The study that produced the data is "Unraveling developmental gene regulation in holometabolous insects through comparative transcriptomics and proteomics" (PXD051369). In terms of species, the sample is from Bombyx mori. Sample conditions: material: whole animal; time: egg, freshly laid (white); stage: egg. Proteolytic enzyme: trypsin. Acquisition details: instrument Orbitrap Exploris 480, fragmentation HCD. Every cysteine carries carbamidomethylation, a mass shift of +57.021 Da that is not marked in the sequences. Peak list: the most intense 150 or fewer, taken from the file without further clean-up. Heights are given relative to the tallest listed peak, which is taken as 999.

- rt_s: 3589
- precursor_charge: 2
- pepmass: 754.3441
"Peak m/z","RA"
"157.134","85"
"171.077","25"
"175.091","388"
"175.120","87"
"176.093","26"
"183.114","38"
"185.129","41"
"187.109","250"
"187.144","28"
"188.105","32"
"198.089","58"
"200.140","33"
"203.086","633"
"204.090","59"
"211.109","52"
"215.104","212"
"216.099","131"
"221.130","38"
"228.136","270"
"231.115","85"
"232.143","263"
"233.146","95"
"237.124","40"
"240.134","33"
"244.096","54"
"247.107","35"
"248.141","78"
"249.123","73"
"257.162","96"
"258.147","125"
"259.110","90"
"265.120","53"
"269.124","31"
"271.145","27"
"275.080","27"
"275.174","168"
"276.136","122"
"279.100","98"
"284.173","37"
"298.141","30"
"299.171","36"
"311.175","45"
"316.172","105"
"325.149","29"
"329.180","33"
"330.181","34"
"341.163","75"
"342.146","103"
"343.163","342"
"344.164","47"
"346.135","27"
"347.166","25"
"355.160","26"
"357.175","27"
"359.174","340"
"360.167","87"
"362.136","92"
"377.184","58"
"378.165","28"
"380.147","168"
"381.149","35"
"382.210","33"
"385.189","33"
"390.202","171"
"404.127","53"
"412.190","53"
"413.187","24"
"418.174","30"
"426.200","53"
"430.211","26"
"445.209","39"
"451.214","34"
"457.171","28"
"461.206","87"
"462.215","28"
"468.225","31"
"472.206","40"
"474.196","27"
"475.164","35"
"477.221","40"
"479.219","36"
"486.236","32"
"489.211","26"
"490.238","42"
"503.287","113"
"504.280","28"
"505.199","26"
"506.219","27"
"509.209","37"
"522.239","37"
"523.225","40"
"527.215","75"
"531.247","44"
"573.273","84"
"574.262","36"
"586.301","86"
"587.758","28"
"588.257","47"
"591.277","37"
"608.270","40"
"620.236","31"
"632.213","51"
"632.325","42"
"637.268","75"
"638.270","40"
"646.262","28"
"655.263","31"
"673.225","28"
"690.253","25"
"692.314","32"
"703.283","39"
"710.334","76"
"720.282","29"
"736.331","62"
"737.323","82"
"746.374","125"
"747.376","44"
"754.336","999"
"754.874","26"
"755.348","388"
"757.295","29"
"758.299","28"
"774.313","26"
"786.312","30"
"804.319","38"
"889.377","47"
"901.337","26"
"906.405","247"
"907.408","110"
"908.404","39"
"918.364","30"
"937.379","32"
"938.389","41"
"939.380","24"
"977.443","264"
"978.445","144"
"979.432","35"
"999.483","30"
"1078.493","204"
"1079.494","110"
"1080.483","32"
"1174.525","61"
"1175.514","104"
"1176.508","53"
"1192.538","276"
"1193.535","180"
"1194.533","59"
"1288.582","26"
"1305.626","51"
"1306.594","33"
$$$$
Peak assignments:
275.17 → y2
390.20 → y3
503.29 → y4
632.33 → y5
746.37 → y6
906.41 → y7
977.44 → y8
1078.49 → y9
1192.54 → y10
1305.63 → y11
203.09 → b2
316.17 → b3
430.21 → b4
257.16 → y2-H2O
258.15 → y2-NH3
889.38 → y7-NH3
1174.53 → y10-H2O
1175.51 → y10-NH3
588.26 → y10-NH3(2+)
413.19 → b4-NH3
175.09 → a2
404.13 → CNE internal
472.21 → NELD internal
475.16 → ACNE internal
176.09 → a2 13C
204.09 → b2 13C
747.38 → y6 13C
907.41 → y7 13C
908.40 → y7 13C2
978.45 → y8 13C
1079.49 → y9 13C
1176.51 → y10-NH3 13C
1193.54 → y10 13C
1194.53 → y10 13C2
First choice: MAINTACNELDQK
Certainty: fairly high, 90%
Elemental formula: C60H102N18O23S2
Monoisotopic mass: 1506.6807 Da
Bond coverage: 10 of 12
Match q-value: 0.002
Neutral mass: 1506.674 Da
Residues the ladder does not order: M1-A2, Q12-K13